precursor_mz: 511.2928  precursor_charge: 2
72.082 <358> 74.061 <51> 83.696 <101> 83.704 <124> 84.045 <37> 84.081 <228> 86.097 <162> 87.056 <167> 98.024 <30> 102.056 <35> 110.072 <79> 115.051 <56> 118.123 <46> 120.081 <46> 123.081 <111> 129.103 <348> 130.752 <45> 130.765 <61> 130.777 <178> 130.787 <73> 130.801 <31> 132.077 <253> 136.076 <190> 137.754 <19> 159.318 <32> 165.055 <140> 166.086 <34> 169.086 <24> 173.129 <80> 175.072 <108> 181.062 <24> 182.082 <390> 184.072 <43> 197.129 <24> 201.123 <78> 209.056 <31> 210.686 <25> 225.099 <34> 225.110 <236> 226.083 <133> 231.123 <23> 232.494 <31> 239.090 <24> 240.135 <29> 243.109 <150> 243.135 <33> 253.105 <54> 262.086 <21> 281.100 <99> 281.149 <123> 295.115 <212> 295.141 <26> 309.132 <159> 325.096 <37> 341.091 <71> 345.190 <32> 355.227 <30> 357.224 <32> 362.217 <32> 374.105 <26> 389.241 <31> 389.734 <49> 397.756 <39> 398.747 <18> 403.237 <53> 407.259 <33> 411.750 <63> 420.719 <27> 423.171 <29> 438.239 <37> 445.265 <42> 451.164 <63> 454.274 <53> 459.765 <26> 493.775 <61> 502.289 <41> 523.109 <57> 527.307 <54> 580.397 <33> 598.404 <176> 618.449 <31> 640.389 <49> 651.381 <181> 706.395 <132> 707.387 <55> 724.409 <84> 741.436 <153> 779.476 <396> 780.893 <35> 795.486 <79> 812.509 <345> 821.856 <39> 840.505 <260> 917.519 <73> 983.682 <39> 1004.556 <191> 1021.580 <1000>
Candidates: {"NQKRLTVY": "99%"}
Formula: C45H76N14O13 | Calculated mass: 1020.5716 Da | Precursor error: -0.6 ppm | Intensity explained: 50% | Bonds covered: 7 of 7 | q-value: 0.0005 | Protein: Ras GTPase-activating protein 3 (RASA3, Q14644) | Protein's organism: Homo sapiens | Stretches of unproven order: none
Annotation: {"y1": 182.082, "y2": 281.149, "y5": 651.381, "y6": 779.476, "y7(2+)": 454.274, "b2": 243.109, "b4": 527.307, "b5": 640.389, "b6": 741.436, "b7": 840.505, "y7-H2O(2+)": 445.265, "b2-H2O": 225.099, "b2-NH3": 226.083, "b6-NH3": 724.409, "b6-H2O(2+)": 362.217, "b7-H2O(2+)": 411.750, "a1": 87.056, "a7": 812.509, "precursor-H2O(2+)": 502.289, "precursor": 1021.580, "V immonium": 72.082, "T immonium": 74.061, "Q-NH3 immonium": 84.045, "K-NH3 immonium": 84.081, "L/I immonium": 86.097, "Y immonium": 136.076}

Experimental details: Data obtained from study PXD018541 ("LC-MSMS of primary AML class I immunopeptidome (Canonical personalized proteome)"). The sample was taken from Homo sapiens. The study sought tumor-specific antigens for an anti-leukemia vaccine by deep profiling of MHC class I-presented peptides from primary acute myeloid leukemia samples of 19 patients. Immunopeptidomes were searched against personalized canonical proteomes derived from each patient's RNA sequencing. One patient sample was expanded as a xenograft tumor in immunodeficient mice. The sample: material: leukemic blasts; clinical group: acute myeloid leukemia; extract: MHC class I peptides. No enzymatic digestion preceded the measurement of these peptides. The instrument was Q Exactive HF.